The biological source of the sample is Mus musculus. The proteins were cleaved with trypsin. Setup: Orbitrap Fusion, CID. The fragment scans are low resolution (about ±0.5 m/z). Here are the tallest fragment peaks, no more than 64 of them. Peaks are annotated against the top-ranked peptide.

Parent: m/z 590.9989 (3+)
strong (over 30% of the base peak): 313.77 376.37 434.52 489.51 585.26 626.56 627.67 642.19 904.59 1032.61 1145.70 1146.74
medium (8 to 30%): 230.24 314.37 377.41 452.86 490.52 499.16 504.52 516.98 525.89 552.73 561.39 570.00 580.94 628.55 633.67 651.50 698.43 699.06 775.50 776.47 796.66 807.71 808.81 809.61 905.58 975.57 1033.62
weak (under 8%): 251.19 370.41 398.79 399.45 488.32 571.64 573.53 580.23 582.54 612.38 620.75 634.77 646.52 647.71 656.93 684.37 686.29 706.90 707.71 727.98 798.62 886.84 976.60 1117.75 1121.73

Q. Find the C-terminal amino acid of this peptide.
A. The residue is lysine (K).

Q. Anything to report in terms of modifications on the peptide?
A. Yes, record a TMT 6/10/11-plex tag on the N-terminus and a TMT 6/10/11-plex tag on K11.

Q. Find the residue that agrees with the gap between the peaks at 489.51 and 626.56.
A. Gap 137.05: histidine (H), residue mass 137.06.

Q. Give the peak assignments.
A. y1 at 376.37 | y2 at 489.51 | y3 at 626.56 | y3²⁺ at 313.77 | y5 at 796.66 | y5²⁺ at 398.79 | y6²⁺ at 434.52 | y7²⁺ at 499.16 | y10²⁺ at 706.90 | b3 at 646.52 | b4 at 775.50 | b5 at 904.59 | b5²⁺ at 452.86 | b6 at 975.57 | b6²⁺ at 488.32 | b7 at 1032.61 | b7²⁺ at 516.98 | b8 at 1145.70 | b8²⁺ at 573.53 | b9²⁺ at 642.19 | b10²⁺ at 698.43 | precursor-H2O³⁺ at 585.26 | y1 iso1 at 377.41 | y2 iso1 at 490.52 | b4 iso1 at 776.47 | b5 iso1 at 905.58 | b6 iso1 at 976.60 | b7 iso1 at 1033.62 | b8 iso1 at 1146.74

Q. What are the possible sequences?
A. (+229.16)-ETWEEAGLHLK(+229.16), very high

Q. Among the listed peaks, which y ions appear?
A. y1, y2, y3, y5, y6, y7 and y10.

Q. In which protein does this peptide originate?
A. Nucleotide triphosphate diphosphatase NUDT15 (Nudt15, Q8BG93), residues 62 to 72.

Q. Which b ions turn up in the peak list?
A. b3, b4, b5, b6, b7, b8, b9 and b10.